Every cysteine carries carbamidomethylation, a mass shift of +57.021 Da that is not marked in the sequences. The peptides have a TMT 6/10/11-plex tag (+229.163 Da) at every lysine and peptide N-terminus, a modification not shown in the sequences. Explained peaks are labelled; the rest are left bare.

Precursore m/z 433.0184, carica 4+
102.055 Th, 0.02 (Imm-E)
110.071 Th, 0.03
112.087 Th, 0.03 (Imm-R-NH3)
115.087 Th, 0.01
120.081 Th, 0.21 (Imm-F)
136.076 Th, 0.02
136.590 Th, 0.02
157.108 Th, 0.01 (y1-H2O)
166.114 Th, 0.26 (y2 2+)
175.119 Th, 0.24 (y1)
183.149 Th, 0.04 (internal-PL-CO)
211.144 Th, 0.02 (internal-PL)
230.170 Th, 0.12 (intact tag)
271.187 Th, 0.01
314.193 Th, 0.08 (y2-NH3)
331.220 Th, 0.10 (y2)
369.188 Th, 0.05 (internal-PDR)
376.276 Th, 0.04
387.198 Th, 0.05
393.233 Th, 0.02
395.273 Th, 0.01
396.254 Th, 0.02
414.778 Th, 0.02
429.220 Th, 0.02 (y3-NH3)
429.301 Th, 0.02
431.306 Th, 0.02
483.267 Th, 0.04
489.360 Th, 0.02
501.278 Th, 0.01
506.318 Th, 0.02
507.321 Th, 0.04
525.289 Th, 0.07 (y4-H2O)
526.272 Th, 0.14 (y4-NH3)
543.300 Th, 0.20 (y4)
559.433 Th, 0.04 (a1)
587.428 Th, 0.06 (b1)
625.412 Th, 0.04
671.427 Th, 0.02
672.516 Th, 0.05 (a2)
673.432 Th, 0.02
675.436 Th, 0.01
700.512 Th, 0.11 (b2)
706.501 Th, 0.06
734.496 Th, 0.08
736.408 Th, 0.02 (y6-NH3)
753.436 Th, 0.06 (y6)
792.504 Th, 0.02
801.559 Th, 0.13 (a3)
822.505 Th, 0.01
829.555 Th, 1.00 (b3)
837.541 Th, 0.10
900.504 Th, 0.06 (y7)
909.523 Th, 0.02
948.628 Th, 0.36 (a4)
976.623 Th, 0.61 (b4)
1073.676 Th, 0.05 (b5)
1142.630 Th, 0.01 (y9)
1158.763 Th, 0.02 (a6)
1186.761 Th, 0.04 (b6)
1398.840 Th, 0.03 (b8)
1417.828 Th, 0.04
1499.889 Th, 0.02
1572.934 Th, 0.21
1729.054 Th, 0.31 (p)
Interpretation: KIEFPLPDRR
Assignment confidence: confident, 99%
Also possible: -
PTMs: only the fixed ones; Molecular formula: C74[13C]8H135N19[15N]2O19; Calculated mass: 1728.0452 Da; Share of listed intensity explained: 81%; Bond coverage: 8 of 9; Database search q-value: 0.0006; Precursor neutral mass: 1728.044 Da; Stretches of unproven order: P7-D8

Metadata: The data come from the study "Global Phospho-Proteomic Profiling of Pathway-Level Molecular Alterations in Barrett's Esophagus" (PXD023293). Sample species: Homo sapiens. Sample conditions: material: esophageal biopsy; multiplexed: Barrett's esophagus, paired adjacent normal and non-Barrett's control biopsies. The proteins had been digested by trypsin. Which instrument? Q Exactive HF-X. Where isotope peaks gave a fragment's charge, it was converted to its singly charged m/z.